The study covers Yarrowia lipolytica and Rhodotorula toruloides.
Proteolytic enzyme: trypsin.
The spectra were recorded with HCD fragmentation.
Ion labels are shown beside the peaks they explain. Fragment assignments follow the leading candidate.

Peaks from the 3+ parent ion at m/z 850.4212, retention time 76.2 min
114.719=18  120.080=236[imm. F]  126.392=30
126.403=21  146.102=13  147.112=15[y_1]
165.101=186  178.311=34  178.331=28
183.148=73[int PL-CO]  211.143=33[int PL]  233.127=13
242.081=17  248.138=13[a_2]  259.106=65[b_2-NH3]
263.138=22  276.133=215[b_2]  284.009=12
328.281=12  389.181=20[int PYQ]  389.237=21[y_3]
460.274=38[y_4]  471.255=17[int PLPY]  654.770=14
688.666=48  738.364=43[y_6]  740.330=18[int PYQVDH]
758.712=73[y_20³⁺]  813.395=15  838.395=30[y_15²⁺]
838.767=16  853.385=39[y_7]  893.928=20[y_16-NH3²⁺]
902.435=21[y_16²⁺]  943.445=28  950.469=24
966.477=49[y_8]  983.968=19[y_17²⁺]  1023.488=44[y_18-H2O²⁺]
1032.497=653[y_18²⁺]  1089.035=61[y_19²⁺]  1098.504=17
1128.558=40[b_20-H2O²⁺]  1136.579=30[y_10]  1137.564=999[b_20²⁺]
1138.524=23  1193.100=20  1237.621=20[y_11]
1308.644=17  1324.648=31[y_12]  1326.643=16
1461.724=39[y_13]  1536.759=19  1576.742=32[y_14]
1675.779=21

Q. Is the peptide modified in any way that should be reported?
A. None.

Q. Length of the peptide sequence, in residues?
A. 22 residues.

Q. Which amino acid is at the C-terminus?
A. K = lysine.

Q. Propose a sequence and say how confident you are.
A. FQPLPYQVDHSTGIIDYDALEK, 99%